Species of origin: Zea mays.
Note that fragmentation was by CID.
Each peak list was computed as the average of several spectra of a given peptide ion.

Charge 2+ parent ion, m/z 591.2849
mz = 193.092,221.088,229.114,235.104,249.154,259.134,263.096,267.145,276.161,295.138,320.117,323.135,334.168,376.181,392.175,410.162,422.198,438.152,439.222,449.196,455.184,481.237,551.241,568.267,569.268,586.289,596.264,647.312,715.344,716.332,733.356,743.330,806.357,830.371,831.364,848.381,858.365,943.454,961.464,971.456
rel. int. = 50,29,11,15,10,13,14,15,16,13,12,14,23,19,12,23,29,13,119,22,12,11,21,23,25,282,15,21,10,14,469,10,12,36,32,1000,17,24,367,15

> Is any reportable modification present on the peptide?
No modification to report.

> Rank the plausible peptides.
GYIDFFYTR
Reliability: near certain

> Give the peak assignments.
848.381,y6
733.356,y5
961.464,y7
586.289,y4
439.222,y3
193.092,a2
830.371,y6-H2O
831.364,y6-H2O iso1
422.198,y3-NH3
221.088,b2
569.268,y4-NH3
943.454,y7-H2O
410.162,internal DFF
568.267,a5
334.168,b3
449.196,b4
376.181,internal IDF
276.161,y2
267.145,internal FF-CO
235.104,internal DF-CO
596.264,b5
716.332,y5-NH3
263.096,internal DF
259.134,y2-NH3
295.138,internal FF
392.175,internal YID
229.114,internal ID
481.237,y7^2
715.344,y5-H2O
743.330,b6

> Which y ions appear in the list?
y2, y3, y4, y5, y6 and y7.

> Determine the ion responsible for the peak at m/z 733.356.
The peak at m/z 733.356 is y5: the last 5 residues (FFYTR), charge 1+.

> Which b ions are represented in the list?
b2, b3, b4, b5 and b6.